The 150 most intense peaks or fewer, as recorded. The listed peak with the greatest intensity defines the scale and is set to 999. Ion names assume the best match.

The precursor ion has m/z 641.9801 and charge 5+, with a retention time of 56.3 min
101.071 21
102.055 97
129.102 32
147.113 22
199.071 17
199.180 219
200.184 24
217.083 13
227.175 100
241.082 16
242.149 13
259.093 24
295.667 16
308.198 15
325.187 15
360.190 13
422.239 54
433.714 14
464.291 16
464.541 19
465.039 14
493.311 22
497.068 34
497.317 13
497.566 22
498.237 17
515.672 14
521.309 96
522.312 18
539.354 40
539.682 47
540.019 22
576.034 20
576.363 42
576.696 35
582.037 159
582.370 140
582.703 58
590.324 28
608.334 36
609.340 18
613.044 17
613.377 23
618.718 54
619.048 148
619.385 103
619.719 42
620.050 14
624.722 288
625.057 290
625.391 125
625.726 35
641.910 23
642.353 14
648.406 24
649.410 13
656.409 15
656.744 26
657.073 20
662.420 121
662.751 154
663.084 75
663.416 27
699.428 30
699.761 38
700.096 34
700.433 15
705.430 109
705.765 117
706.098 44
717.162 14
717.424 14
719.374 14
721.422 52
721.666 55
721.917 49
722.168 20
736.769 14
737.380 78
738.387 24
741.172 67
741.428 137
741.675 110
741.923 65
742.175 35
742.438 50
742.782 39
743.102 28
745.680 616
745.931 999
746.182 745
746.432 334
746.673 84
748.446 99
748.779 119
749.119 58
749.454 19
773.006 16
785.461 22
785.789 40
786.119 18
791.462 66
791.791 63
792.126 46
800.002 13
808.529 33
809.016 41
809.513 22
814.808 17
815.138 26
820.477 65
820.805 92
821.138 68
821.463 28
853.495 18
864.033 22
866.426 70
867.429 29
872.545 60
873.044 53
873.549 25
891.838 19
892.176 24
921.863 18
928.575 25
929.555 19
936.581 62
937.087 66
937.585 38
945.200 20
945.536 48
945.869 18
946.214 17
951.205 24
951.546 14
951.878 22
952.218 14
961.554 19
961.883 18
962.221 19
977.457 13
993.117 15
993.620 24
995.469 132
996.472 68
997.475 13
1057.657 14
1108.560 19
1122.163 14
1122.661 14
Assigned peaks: 147.113 is y1 | 773.006 is y13++ | 515.672 is y13+++ | 808.529 is y14++ | 539.354 is y14+++ | 872.545 is y15++ | 582.037 is y15+++ | 936.581 is y16++ | 624.722 is y16+++ | 993.117 is y17++ | 662.420 is y17+++ | 1057.657 is y18++ | 705.430 is y18+++ | 1122.163 is y19++ | 748.446 is y19+++ | 791.462 is y20+++ | 820.477 is y21+++ | 853.495 is y22+++ | 961.554 is y25+++ | 227.175 is b2 | 648.406 is b6 | 129.102 is y1-H2O | 800.002 is y14-NH3++ | 864.033 is y15-NH3++ | 945.536 is b9-H2O | 199.180 is a2 | 308.198 is internal-LPP | 325.187 is internal-PLN | 422.239 is internal-PPLN | 521.309 is internal-PPLNV | 101.071 is Imm-Q | 102.055 is Imm-E | 200.184 is a2 iso1 | 522.312 is internal-PPLNV iso1 | 582.370 is y15+++ iso1 | 582.703 is y15+++ iso2 | 625.057 is y16+++ iso1 | 625.391 is y16+++ iso2 | 625.726 is y16+++ iso3 | 649.410 is b6 iso1 | 662.751 is y17+++ iso1 | 663.084 is y17+++ iso2 | 663.416 is y17+++ iso3 | 705.765 is y18+++ iso1 | 706.098 is y18+++ iso2 | 748.779 is y19+++ iso1 | 749.119 is y19+++ iso2 | 749.454 is y19+++ iso3 | 791.791 is y20+++ iso1 | 792.126 is y20+++ iso2 | 820.805 is y21+++ iso1 | 821.138 is y21+++ iso2 | 873.044 is y15++ iso1 | 873.549 is y15++ iso2 | 937.087 is y16++ iso1 | 937.585 is y16++ iso2 | 961.883 is y25+++ iso1 | 962.221 is y25+++ iso2 | 993.620 is y17++ iso1 | 1122.661 is y19++ iso1
Best candidate: LLPPLNVSEEEIQQALAIIRRVLKTYAK [0.99]
PTMs: none | Molecular formula: C146H249N39O41 | Matched intensity: 41% | Bond coverage: 13 of 27 | Protein match: Acetylornithine and succinylornithine aminotransferase (Amuc_0872, B2UQH0) | Position in protein: 391-418 | Observed mass: 3204.864 Da

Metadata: Sample organism: Akkermansia muciniphila ATCC BAA-835. Sample conditions: strain: MucT (ATCC BAA-835); material: cells; medium: basal medium; treatment: vehicle control; time: 12 h. The proteins were cleaved with trypsin. Note that the data were acquired on Orbitrap Exploris 480 with HCD fragmentation.